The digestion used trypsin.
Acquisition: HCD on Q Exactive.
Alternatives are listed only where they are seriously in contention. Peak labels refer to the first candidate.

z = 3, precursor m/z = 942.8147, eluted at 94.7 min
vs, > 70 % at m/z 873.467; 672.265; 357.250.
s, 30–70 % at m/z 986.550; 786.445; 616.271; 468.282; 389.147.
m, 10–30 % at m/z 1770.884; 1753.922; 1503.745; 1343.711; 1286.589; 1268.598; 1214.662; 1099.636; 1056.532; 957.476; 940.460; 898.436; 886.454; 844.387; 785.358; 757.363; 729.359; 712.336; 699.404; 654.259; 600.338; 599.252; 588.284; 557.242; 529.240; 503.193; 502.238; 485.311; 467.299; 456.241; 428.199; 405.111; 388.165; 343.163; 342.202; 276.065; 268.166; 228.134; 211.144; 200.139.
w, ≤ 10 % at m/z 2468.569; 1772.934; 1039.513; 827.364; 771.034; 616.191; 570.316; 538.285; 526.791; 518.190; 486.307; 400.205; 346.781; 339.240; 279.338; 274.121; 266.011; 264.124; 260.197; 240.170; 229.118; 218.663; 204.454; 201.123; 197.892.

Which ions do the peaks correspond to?
260.197 y2 +LK, 357.250 y3 +P, 485.311 y4 +Q, 600.338 y5 +D, 699.404 y6 +V, 873.467 y8 +SS, 986.550 y9 +L, 1099.636 y10 +L, 1214.662 y11 +D, 1343.711 y12 +E, 1503.745 y13 +C(+57.02), 1770.884 y16 +PGL, 228.134 b2 +NL, 388.165 b3 +C(+57.02), 503.193 b4 +D, 616.271 b5 +L, 729.359 b6 +I, 844.387 b7 +D, 957.476 b8 +L, 1056.532 b9 +V, 339.240 y3-H2O, 467.299 y4-H2O, 468.282 y4-NH3, 599.252 b5-NH3, 712.336 b6-NH3, 827.364 b7-NH3, 1039.513 b9-NH3, 200.139 a2, 588.284 a5, 201.123 int. LS, 211.144 int. PL, 229.118 int. DL, 268.166 int. PGL, 274.121 int. LC(+57.02), 276.065 int. C(+57.02)D, 342.202 int. DLI, 343.163 int. VDQ, 389.147 int. LC(+57.02)D, 405.111 int. C(+57.02)ED, 428.199 int. PGLC(+57.02), 518.190 int. LC(+57.02)ED, 557.242 int. PGLC(+57.02)E, 672.265 int. PGLC(+57.02)ED

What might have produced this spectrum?
1. NLC(+57.02)DLIDLVPGLC(+57.02)EDLLSSVDQPLK	99%

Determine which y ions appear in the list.
y2, y3, y4, y5, y6, y8, y9, y10, y11, y12, y13 and y16.